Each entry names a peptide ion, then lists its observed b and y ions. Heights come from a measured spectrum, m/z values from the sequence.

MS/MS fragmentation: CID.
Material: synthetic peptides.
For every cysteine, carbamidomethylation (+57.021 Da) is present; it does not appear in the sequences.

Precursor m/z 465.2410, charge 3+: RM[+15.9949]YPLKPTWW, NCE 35
1003.5394 ... 1 = b8;
927.5087 ... 1 = y7;
830.4559 ... 2 = y6;
805.4389 ... 1 = b6;
717.3719 ... 17 = y5;
677.3439 ... 27 = b5;
619.3074 ... 2 = y9^2+;
595.3130 ... 999 = b9^2+;
589.2769 ... 12 = y4;
564.2599 ... 3 = b4;
545.7897 ... 2 = y8^2+;
502.2733 ... 22 = b8^2+;
492.2242 ... 1 = y3;
467.2071 ... 3 = b3;
451.7495 ... 6 = b7^2+;
415.7316 ... 4 = y6^2+;
403.2231 ... 12 = b6^2+;
391.1765 ... 14 = y2;
359.1896 ... 2 = y5^2+;
339.1756 ... 12 = b5^2+;
304.1438 ... 6 = b2;
282.6336 ... 14 = b4^2+;
234.1072 ... 1 = b3^2+;
205.0972 ... 132 = y1

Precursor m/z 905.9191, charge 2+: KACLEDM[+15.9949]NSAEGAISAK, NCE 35
1682.7360 ... 117 = y16;
1664.7255 ... 84 = b16;
1611.6989 ... 77 = y15;
1593.6884 ... 52 = b15;
1506.6562 ... 346 = b14;
1451.6682 ... 124 = y14;
1393.5723 ... 280 = b13;
1338.5842 ... 286 = y13;
1322.5352 ... 38 = b12;
1265.5137 ... 466 = b11;
1209.5416 ... 468 = y12;
1136.4711 ... 130 = b10;
1094.5146 ... 806 = y11;
1065.4340 ... 106 = b9;
978.4019 ... 75 = b8;
947.4792 ... 209 = y10;
833.4363 ... 365 = y9;
832.8663 ... 72 = b16^2+;
806.3531 ... 170 = y15^2+;
797.3478 ... 143 = b15^2+;
753.8318 ... 70 = b14^2+;
746.4043 ... 198 = y8;
726.3378 ... 31 = y14^2+;
717.3236 ... 999 = b6;
697.2897 ... 141 = b13^2+;
675.3672 ... 202 = y7;
661.7712 ... 104 = b12^2+;
633.2605 ... 61 = b11^2+;
605.2744 ... 27 = y12^2+;
602.2966 ... 232 = b5;
546.3246 ... 448 = y6;
533.2206 ... 8 = b9^2+;
489.3031 ... 69 = y5;
474.2433 ... 58 = y10^2+;
473.2541 ... 68 = b4;
418.2660 ... 254 = y4;
417.2218 ... 32 = y9^2+;
360.1700 ... 275 = b3;
305.1819 ... 287 = y3

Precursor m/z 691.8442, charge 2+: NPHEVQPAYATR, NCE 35
1208.5695 ... 1 = b11;
1171.5854 ... 5 = y10;
1107.5217 ... 1 = b10;
1036.4846 ... 3 = b9;
1034.5265 ... 32 = y9;
905.4839 ... 44 = y8;
873.4213 ... 1 = b8;
806.4155 ... 23 = y7;
802.3842 ... 1 = b7;
705.3315 ... 5 = b6;
678.3569 ... 26 = y6;
634.8228 ... 14 = y11^2+;
586.2964 ... 999 = y10^2+;
581.3042 ... 1 = y5;
577.2729 ... 20 = b5;
554.2645 ... 1 = b10^2+;
517.7669 ... 1 = y9^2+;
510.2671 ... 2 = y4;
478.2045 ... 4 = b4;
453.2456 ... 1 = y8^2+;
437.2143 ... 1 = b8^2+;
401.6957 ... 1 = b7^2+;
353.1694 ... 1 = b6^2+;
349.1619 ... 3 = b3;
347.2037 ... 3 = y3;
339.6821 ... 1 = y6^2+;
276.1666 ... 1 = y2;
212.1030 ... 1 = b2

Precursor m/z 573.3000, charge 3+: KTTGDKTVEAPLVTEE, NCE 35
1241.6736 ... 1 = b12;
1087.5518 ... 1 = y10;
1031.5367 ... 2 = b10;
986.5041 ... 1 = y9;
887.4357 ... 2 = y8;
831.4570 ... 3 = b8;
795.3989 ... 20 = y15^2+;
785.9198 ... 999 = b15^2+;
758.3931 ... 14 = y7;
744.8751 ... 2 = y14^2+;
732.3887 ... 7 = b7;
721.3985 ... 519 = b14^2+;
694.3512 ... 2 = y13^2+;
687.3560 ... 37 = y6;
670.8746 ... 834 = b13^2+;
665.8405 ... 7 = y12^2+;
631.3409 ... 8 = b6;
621.3405 ... 125 = b12^2+;
608.3270 ... 8 = y11^2+;
590.3032 ... 2 = y5;
564.7984 ... 37 = b11^2+;
516.2720 ... 72 = b10^2+;
503.2460 ... 23 = b5;
480.7535 ... 27 = b9^2+;
477.2191 ... 34 = y4;
416.2322 ... 6 = b8^2+;
388.2191 ... 1 = b4;
378.1507 ... 229 = y3;
331.1976 ... 3 = b3;
316.1741 ... 12 = b6^2+;
277.1030 ... 76 = y2;
252.1266 ... 1 = b5^2+;
230.1499 ... 4 = b2

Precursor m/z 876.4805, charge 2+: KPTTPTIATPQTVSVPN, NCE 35
1623.8589 ... 3 = y16;
1526.8060 ... 12 = y15;
1522.8475 ... 999 = b15;
1425.7584 ... 3 = y14;
1423.7792 ... 56 = b14;
1336.7471 ... 233 = b13;
1324.7107 ... 27 = y13;
1237.6787 ... 33 = b12;
1227.6580 ... 4 = y12;
1136.6310 ... 43 = b11;
1126.6102 ... 13 = y11;
1013.5262 ... 35 = y10;
1008.5724 ... 12 = b10;
942.4891 ... 65 = y9;
911.5197 ... 238 = b9;
841.4414 ... 217 = y8;
810.4720 ... 228 = b8;
810.4538 ... 228 = b16^2+;
761.9274 ... 398 = b15^2+;
744.3887 ... 723 = y7;
739.4349 ... 168 = b7;
712.3932 ... 84 = b14^2+;
668.8772 ... 37 = b13^2+;
626.3508 ... 18 = b6;
619.3430 ... 9 = b12^2+;
616.3301 ... 19 = y6;
568.8192 ... 8 = b11^2+;
525.3031 ... 5 = b5;
515.2824 ... 10 = y5;
456.2635 ... 1 = b9^2+;
428.2504 ... 45 = b4;
416.2140 ... 27 = y4;
329.1819 ... 27 = y3;
327.2027 ... 22 = b3

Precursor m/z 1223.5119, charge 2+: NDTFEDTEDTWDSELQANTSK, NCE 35
1997.7883 ... 123 = b17;
1968.8304 ... 133 = y17;
1926.7512 ... 129 = b16;
1839.7880 ... 215 = y16;
1798.6926 ... 220 = b15;
1724.7610 ... 255 = y15;
1685.6085 ... 228 = b14;
1623.7133 ... 286 = y14;
1556.5659 ... 101 = b13;
1494.6707 ... 701 = y13;
1469.5339 ... 355 = b12;
1379.6438 ... 536 = y12;
1354.5070 ... 256 = b11;
1278.5961 ... 738 = y11;
1168.4276 ... 438 = b10;
1108.9769 ... 225 = y19^2+;
1092.5167 ... 999 = y10;
1067.3800 ... 336 = b9;
1058.4531 ... 135 = y18^2+;
984.9189 ... 78 = y17^2+;
977.4898 ... 677 = y9;
952.3530 ... 287 = b8;
890.4578 ... 310 = y8;
823.3104 ... 87 = b7;
761.4152 ... 404 = y7;
722.2628 ... 134 = b6;
690.3255 ... 88 = y12^2+;
648.3311 ... 382 = y6;
607.2358 ... 94 = b5;
520.2725 ... 491 = y5;
478.1932 ... 23 = b4;
449.2354 ... 203 = y4

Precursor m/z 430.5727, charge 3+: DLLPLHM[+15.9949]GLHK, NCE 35
948.5084 ... 1 = y8;
851.4556 ... 1 = y7;
738.3716 ... 4 = y6;
689.3981 ... 4 = b6;
601.3126 ... 4 = y5;
587.8419 ... 15 = y10^2+;
572.3026 ... 5 = b10^2+;
552.3392 ... 6 = b5;
531.2999 ... 982 = y9^2+;
503.7731 ... 1 = b9^2+;
474.7578 ... 999 = y8^2+;
454.2773 ... 4 = y4;
439.2551 ... 3 = b4;
418.7204 ... 39 = b7^2+;
397.2558 ... 5 = y3;
369.6894 ... 12 = y6^2+;
345.2027 ... 3 = b6^2+;
342.2024 ... 135 = b3;
301.1600 ... 3 = y5^2+;
284.1717 ... 2 = y2;
229.1183 ... 310 = b2;
199.1315 ... 3 = y3^2+;
147.1128 ... 5 = y1

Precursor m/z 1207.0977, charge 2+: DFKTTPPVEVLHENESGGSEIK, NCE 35
1937.9240 ... 14 = b18;
1921.9502 ... 104 = y18;
1880.9025 ... 11 = b17;
1823.8810 ... 58 = b16;
1820.9025 ... 999 = y17;
1736.8490 ... 83 = b15;
1723.8497 ... 117 = y16;
1626.7970 ... 21 = y15;
1607.8064 ... 35 = b14;
1527.7285 ... 130 = y14;
1493.7634 ... 121 = b13;
1398.6859 ... 187 = y13;
1364.7208 ... 130 = b12;
1299.6176 ... 241 = y12;
1227.6620 ... 52 = b11;
1186.5334 ... 285 = y11;
1149.5842 ... 655 = y21^2+;
1134.0449 ... 317 = b21^2+;
1114.5779 ... 61 = b10;
1077.5029 ... 202 = b20^2+;
1076.0500 ... 256 = y20^2+;
1049.4746 ... 183 = y10;
1015.5095 ... 62 = b9;
1012.9816 ... 65 = b19^2+;
1012.0026 ... 220 = y19^2+;
969.4656 ... 16 = b18^2+;
961.4787 ... 137 = y18^2+;
940.9549 ... 6 = b17^2+;
920.4319 ... 201 = y9;
912.4442 ... 132 = b16^2+;
910.9549 ... 852 = y17^2+;
886.4669 ... 31 = b8;
862.4285 ... 37 = y16^2+;
813.9021 ... 16 = y15^2+;
806.3890 ... 42 = y8;
804.4069 ... 6 = b14^2+;
787.3985 ... 3 = b7;
764.3679 ... 5 = y14^2+;
747.3854 ... 1 = b13^2+;
699.8466 ... 4 = y13^2+;
690.3457 ... 11 = b6;
677.3464 ... 135 = y7;
650.3124 ... 3 = y12^2+;
614.3346 ... 1 = b11^2+;
593.2930 ... 183 = b5;
590.3144 ... 41 = y6;
533.2930 ... 15 = y5;
492.2453 ... 45 = b4;
476.2715 ... 15 = y4;
391.1976 ... 12 = b3;
389.2395 ... 6 = y3

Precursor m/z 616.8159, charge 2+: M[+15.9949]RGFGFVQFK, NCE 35
1086.5189 ... 421 = b9;
1085.5891 ... 12 = y9;
939.4506 ... 999 = b8;
929.4880 ... 155 = y8;
872.4665 ... 33 = y7;
811.3920 ... 597 = b7;
725.3981 ... 63 = y6;
712.3235 ... 333 = b6;
668.3766 ... 35 = y5;
565.2551 ... 41 = b5;
543.7631 ... 114 = b9^2+;
521.3082 ... 172 = y4;
508.2337 ... 81 = b4;
470.2289 ... 135 = b8^2+;
436.7369 ... 4 = y7^2+;
422.2398 ... 118 = y3;
406.1996 ... 123 = b7^2+;
361.1653 ... 31 = b3;
356.6654 ... 42 = b6^2+;
304.1438 ... 42 = b2;
294.1812 ... 370 = y2

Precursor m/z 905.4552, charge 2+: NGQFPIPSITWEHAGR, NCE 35
1635.7914 ... 26 = b15;
1578.7699 ... 17 = b14;
1510.7802 ... 94 = y13;
1507.7328 ... 18 = b13;
1370.6740 ... 27 = b12;
1363.7117 ... 694 = y12;
1266.6589 ... 71 = y11;
1241.6313 ... 27 = b11;
1153.5748 ... 999 = y10;
1056.5221 ... 53 = y9;
1055.5520 ... 19 = b10;
969.4901 ... 55 = y8;
954.5043 ... 70 = b9;
856.4060 ... 201 = y7;
848.4337 ... 148 = y15^2+;
841.4203 ... 362 = b8;
819.9230 ... 91 = y14^2+;
818.3994 ... 51 = b15^2+;
755.8937 ... 382 = y13^2+;
754.3882 ... 42 = b7;
754.3701 ... 42 = b13^2+;
682.3595 ... 200 = y12^2+;
657.3355 ... 165 = b6;
577.2911 ... 154 = y10^2+;
569.2791 ... 66 = y5;
544.2514 ... 58 = b5;
528.7647 ... 16 = y9^2+;
485.2487 ... 17 = y8^2+;
447.1987 ... 219 = b4;
440.2365 ... 75 = y4;
303.1775 ... 23 = y3;
300.1302 ... 111 = b3

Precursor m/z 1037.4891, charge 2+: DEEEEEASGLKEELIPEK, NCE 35
1927.8655 ... 28 = b17;
1701.7701 ... 999 = b15;
1700.8589 ... 13 = y15;
1588.6860 ... 150 = b14;
1571.8163 ... 34 = y14;
1475.6021 ... 125 = b13;
1442.7737 ... 130 = y13;
1346.5594 ... 74 = b12;
1313.7311 ... 252 = y12;
1242.6940 ... 236 = y11;
1217.5168 ... 36 = b11;
1155.6620 ... 168 = y10;
1098.6405 ... 50 = y9;
1089.4219 ... 210 = b10;
985.5565 ... 193 = y8;
979.9756 ... 220 = y17^2+;
976.3378 ... 67 = b9;
964.4364 ... 20 = b17^2+;
919.3163 ... 72 = b8;
915.4544 ... 129 = y16^2+;
899.9151 ... 32 = b16^2+;
857.4615 ... 123 = y7;
851.3887 ... 60 = b15^2+;
850.9331 ... 81 = y15^2+;
832.2843 ... 67 = b7;
794.8467 ... 47 = b14^2+;
786.4118 ... 91 = y14^2+;
761.2472 ... 56 = b6;
738.3046 ... 23 = b13^2+;
728.4189 ... 87 = y6;
721.8905 ... 37 = y13^2+;
673.7833 ... 6 = b12^2+;
657.3692 ... 8 = y12^2+;
632.2046 ... 55 = b5;
609.2620 ... 8 = b11^2+;
599.3763 ... 58 = y5;
578.3346 ... 3 = y10^2+;
503.1620 ... 42 = b4;
486.2922 ... 79 = y4;
374.1194 ... 168 = b3;
373.2082 ... 908 = y3

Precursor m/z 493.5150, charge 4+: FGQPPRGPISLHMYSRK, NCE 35
1150.6367 ... 1 = b11;
1037.5527 ... 2 = b10;
1021.5248 ... 1 = y8;
883.9778 ... 1 = y15^2+;
837.4366 ... 1 = b8;
821.4087 ... 7 = y6;
819.9485 ... 11 = y14^2+;
791.4034 ... 1 = b14^2+;
771.4221 ... 2 = y13^2+;
740.3839 ... 1 = b7;
709.8717 ... 1 = b13^2+;
684.3497 ... 35 = y5;
683.3624 ... 5 = b6;
644.8452 ... 24 = y11^2+;
644.3515 ... 24 = b12^2+;
616.3344 ... 13 = y10^2+;
608.9824 ... 999 = b16^3+;
575.8220 ... 15 = b11^2+;
567.8080 ... 7 = y9^2+;
553.3093 ... 34 = y4;
527.2612 ... 2 = b5;
519.2800 ... 12 = b10^2+;
511.2660 ... 14 = y8^2+;
482.2662 ... 19 = y12^3+;
473.5836 ... 21 = b13^3+;
467.7500 ... 5 = y7^2+;
430.2325 ... 45 = y11^3+;
430.2085 ... 45 = b4;
429.9034 ... 45 = b12^3+;
419.2219 ... 2 = b8^2+;
411.2254 ... 36 = y10^3+;
411.2080 ... 36 = y6^2+;
390.2459 ... 7 = y3;
378.8745 ... 2 = y9^3+;
342.6785 ... 10 = y5^2+;
342.1848 ... 1 = b6^2+;
341.1798 ... 1 = y8^3+;
333.1557 ... 72 = b3;
312.1691 ... 1 = y7^3+;
303.2139 ... 4 = y2;
277.1583 ... 2 = y4^2+;
274.4744 ... 1 = y6^3+;
205.0972 ... 47 = b2;
185.1079 ... 2 = y4^3+;
152.1106 ... 1 = y2^2+;
147.1128 ... 1 = y1

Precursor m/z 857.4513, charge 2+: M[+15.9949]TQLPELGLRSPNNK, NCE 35
1567.7897 ... 16 = b14;
1566.8599 ... 17 = y14;
1465.8121 ... 8 = y13;
1453.7468 ... 24 = b13;
1339.7039 ... 4 = b12;
1337.7535 ... 64 = y12;
1242.6511 ... 71 = b11;
1224.6696 ... 999 = y11;
1155.6190 ... 79 = b10;
1127.6167 ... 27 = y10;
999.5179 ... 41 = b9;
998.5742 ... 118 = y9;
886.4339 ... 25 = b8;
885.4901 ... 178 = y8;
829.4124 ... 78 = b7;
828.4686 ... 67 = y7;
784.3985 ... 74 = b14^2+;
783.9335 ... 45 = y14^2+;
733.4097 ... 44 = y13^2+;
727.3770 ... 16 = b13^2+;
716.3284 ... 57 = b6;
715.3846 ... 99 = y6;
670.3556 ... 8 = b12^2+;
669.3804 ... 59 = y12^2+;
612.8384 ... 92 = y11^2+;
587.2858 ... 12 = b5;
578.3132 ... 8 = b10^2+;
564.3120 ... 4 = y10^2+;
559.2834 ... 55 = y5;
499.7907 ... 3 = y9^2+;
490.2330 ... 135 = b4;
472.2514 ... 75 = y4;
443.2487 ... 2 = y8^2+;
377.1489 ... 117 = b3;
375.1987 ... 8 = y3;
261.1557 ... 12 = y2;
249.0903 ... 18 = b2

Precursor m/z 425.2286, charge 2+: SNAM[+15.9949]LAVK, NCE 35
762.4178 ... 25 = y7;
703.3444 ... 225 = b7;
648.3749 ... 999 = y6;
604.2759 ... 110 = b6;
577.3378 ... 249 = y5;
533.2388 ... 38 = b5;
430.3024 ... 60 = y4;
420.1548 ... 8 = b4;
381.7126 ... 150 = y7^2+;
324.6911 ... 64 = y6^2+;
317.2183 ... 185 = y3;
289.1725 ... 5 = y5^2+;
273.1194 ... 105 = b3;
246.1812 ... 213 = y2;
202.0822 ... 382 = b2;
147.1128 ... 276 = y1